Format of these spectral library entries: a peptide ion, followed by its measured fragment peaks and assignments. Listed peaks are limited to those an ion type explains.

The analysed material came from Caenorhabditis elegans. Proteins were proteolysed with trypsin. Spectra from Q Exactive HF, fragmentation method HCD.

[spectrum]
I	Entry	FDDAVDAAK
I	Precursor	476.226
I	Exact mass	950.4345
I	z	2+
#Peak m/z	Abundance	ion
72.081	13	immonium V
84.081	17	immonium K-17
88.040	3	immonium D
120.081	100	immonium F
129.102	15	y1-18
130.086	4	y1-17
147.113	10	y1
187.071	3	DA internal
200.139	2	y2-18
201.123	2	y2-17
218.150	5	y2
235.108	17	a2
263.103	12	b2
286.140	4	DAV internal
289.187	8	y3
302.098	4	DDA internal
378.130	5	b3
401.167	3	DDAV internal
404.214	9	y4
503.283	6	y5
574.319	7	y6
689.346	19	y7
786.363	2	y8-18
804.374	18	y8
P(correct): 0.99

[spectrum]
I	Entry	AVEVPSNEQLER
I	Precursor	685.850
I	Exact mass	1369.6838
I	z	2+
#Peak m/z	Abundance	ion
101.071	2	immonium Q
102.055	3	immonium E
143.118	27	a2
171.113	46	b2
175.119	5	y1
185.092	2	PS internal
201.123	8	VE-28 internal
211.108	1	VE-18 internal
229.118	5	VE internal
244.093	1	NE internal
272.160	2	a3
300.155	52	b3
371.229	4	a4
399.224	5	b4
417.246	1	y3
477.736	1	y8-18^2
478.227	1	y8-17^2
486.741	26	y8^2
536.275	4	y9^2
545.305	3	y4
674.347	2	y5
788.389	3	y6
875.422	7	y7
954.460	2	b9
955.450	3	y8-17
972.475	100	y8
1071.544	7	y9
1182.574	1	y10-18
1200.586	8	y10
P(correct): 0.99

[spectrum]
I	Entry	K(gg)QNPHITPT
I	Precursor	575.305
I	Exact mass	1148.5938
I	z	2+
#Peak m/z	Abundance	ion
84.045	3	immonium Q-17
86.097	14	immonium L/I
87.056	3	immonium N
101.071	2	immonium Q
102.055	3	y1-18
110.072	4	immonium H
120.066	2	y1
187.144	3	IT-28 internal
199.108	9	y2-18
215.139	13	IT internal
217.118	100	y2
235.119	4	PH internal
251.150	3	HI internal
300.156	3	y3-18
318.166	18	y3
352.198	3	HIT internal
354.178	4	b2-17
360.183	11	b5^2
371.204	6	b2
416.725	6	b6^2
445.233	2	y8-18^2
449.251	4	PHIT internal
458.244	6	b7-18^2
462.247	2	NPHI internal
467.249	12	b7^2
468.218	2	b3-17
485.247	8	b3
568.309	3	y5
665.363	5	y6
691.365	2	a5
719.358	9	b5
779.404	3	y7
804.449	5	a6
832.444	12	b6
905.500	3	a7
915.480	6	b7-18
933.491	24	b7
P(correct): 0.99